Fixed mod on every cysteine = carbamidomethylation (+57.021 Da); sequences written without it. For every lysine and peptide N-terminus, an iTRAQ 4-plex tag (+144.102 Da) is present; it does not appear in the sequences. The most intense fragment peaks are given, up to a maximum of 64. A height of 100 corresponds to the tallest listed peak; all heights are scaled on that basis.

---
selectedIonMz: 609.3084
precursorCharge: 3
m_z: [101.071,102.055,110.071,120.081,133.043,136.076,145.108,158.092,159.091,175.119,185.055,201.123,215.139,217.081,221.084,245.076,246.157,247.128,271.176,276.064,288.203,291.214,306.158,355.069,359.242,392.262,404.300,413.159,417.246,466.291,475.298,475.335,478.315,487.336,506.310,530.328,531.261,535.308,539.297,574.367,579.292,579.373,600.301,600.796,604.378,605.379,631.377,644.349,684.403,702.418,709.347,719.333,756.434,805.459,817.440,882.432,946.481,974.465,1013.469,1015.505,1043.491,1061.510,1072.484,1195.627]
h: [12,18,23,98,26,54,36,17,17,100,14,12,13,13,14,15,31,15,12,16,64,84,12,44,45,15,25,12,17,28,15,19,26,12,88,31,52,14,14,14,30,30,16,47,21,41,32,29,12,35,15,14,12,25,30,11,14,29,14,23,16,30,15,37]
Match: TIFVCDEDATLELR (prob. 99%)
Mods: only the fixed ones; Chemical formula: C76[13C]3H128N19[15N]O27S; Precursor error: -0.9 ppm; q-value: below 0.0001; Source protein: Glucosamine-6-phosphate deaminase 2 (Gnpda2, Q9CRC9); Residues: 235-248; Precursor neutral mass: 1824.903 Da
Annotation: immonium E 102.055, immonium F 120.081, immonium C(cam) 133.043, whole tag 145.108, y1-17 158.092, y1 175.119, int. TL 215.139, int. DE-28 217.081, int. DE 245.076, b1 246.157, y2-17 271.176, int. CD 276.064, y2 288.203, b2 359.242, y3 417.246, a3 478.315, b3 506.310, y4 530.328, y9^2 531.261, b4 605.379, y5 631.377, y6-18 684.403, y6 702.418, y7 817.440, y8 946.481, y9-18 1043.491, y9 1061.510

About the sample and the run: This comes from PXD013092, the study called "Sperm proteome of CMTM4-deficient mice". The sample was taken from Mus musculus. Sample details: material: sperm; itraq mix: Cmtm4 knockout and wild type. The protease here was trypsin. Instrument of acquisition: Q Exactive.